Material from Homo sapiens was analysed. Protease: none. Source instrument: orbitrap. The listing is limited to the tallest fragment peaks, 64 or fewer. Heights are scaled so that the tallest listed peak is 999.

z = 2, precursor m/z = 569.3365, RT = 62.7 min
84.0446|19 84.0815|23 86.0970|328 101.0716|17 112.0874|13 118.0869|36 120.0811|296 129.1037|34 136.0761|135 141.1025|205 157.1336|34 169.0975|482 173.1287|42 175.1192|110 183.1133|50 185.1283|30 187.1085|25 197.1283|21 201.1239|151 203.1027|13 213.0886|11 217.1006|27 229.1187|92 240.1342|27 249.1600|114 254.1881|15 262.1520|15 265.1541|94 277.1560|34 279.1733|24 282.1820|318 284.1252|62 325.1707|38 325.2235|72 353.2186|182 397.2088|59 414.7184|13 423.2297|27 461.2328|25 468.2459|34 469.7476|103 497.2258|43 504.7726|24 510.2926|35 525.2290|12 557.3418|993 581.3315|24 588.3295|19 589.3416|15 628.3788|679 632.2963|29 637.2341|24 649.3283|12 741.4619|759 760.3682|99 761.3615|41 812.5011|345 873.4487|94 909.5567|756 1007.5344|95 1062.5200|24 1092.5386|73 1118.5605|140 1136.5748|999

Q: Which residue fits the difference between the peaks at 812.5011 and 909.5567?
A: The gap comes to 97.0556. The residue that fits is proline (P), residue mass 97.0528.

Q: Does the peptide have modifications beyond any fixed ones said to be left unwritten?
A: None to report.

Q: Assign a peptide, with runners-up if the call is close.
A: LDPALAPVVSR 0.99

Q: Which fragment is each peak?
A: {"86.0970": "Imm-L/I", "112.0874": "Imm-R-NH3", "141.1025": "int PA-CO", "157.1336": "int AL-CO", "169.0975": "int PA", "175.1192": "y1", "185.1283": "int AL", "187.1085": "int VS", "197.1283": "int PV", "201.1239": "a2", "213.0886": "int DP", "229.1187": "b2", "262.1520": "y2", "279.1733": "y5++", "282.1820": "int PAL", "284.1252": "int DPA", "353.2186": "int PALA", "397.2088": "b4", "510.2926": "b5", "557.3418": "y5", "581.3315": "b6", "628.3788": "y6", "741.4619": "y7", "812.5011": "y8", "909.5567": "y9"}